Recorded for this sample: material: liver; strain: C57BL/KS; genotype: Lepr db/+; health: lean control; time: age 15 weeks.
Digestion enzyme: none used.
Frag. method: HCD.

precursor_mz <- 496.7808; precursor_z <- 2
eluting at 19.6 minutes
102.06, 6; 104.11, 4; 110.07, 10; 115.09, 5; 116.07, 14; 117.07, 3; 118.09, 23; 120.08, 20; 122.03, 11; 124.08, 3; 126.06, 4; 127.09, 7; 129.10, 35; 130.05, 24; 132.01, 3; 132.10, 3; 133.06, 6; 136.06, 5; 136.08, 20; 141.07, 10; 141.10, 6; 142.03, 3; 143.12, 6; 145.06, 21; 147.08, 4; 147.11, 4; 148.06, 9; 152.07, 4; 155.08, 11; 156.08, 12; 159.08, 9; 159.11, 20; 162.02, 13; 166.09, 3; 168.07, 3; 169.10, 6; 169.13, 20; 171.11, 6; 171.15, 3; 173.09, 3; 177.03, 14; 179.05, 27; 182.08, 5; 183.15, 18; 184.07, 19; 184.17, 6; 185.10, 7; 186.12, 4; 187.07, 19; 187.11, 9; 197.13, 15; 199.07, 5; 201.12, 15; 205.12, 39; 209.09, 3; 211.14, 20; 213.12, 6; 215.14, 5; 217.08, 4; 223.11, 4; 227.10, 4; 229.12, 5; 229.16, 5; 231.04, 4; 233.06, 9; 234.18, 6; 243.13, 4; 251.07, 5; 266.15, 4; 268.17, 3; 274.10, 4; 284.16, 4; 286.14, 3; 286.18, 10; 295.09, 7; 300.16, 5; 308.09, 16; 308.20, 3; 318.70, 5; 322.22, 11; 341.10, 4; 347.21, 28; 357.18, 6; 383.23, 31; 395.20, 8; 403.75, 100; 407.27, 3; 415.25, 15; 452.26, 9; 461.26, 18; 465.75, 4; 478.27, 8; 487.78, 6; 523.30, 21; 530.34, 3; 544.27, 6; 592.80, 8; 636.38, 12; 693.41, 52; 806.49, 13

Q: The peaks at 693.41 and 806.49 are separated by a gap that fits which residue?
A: The distance between the peaks is 113.08, which fits the residue mass of leucine or isoleucine (L/I), 113.08.

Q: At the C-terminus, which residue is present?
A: Tyrosine [Y].

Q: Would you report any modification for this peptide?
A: No reportable modification.

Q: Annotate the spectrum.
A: 182.08 = y1, 395.20 = y3, 523.30 = y4, 636.38 = y5, 318.70 = y5++, 693.41 = y6, 347.21 = y6++, 806.49 = y7, 403.75 = y7++, 461.26 = y8++, 187.07 = b2, 300.16 = b3, 357.18 = b4, 159.08 = a2, 487.78 = prec-H2O++, 286.14 = int(DLG), 136.08 = immonium Y

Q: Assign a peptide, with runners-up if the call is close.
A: ADLGLKRGY (0.99)

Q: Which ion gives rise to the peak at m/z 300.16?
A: m/z 300.16 is assigned as b3, that is, the first 3 residues (ADL), charge 1+.

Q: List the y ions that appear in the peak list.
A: y1, y3, y4, y5, y6, y7 and y8.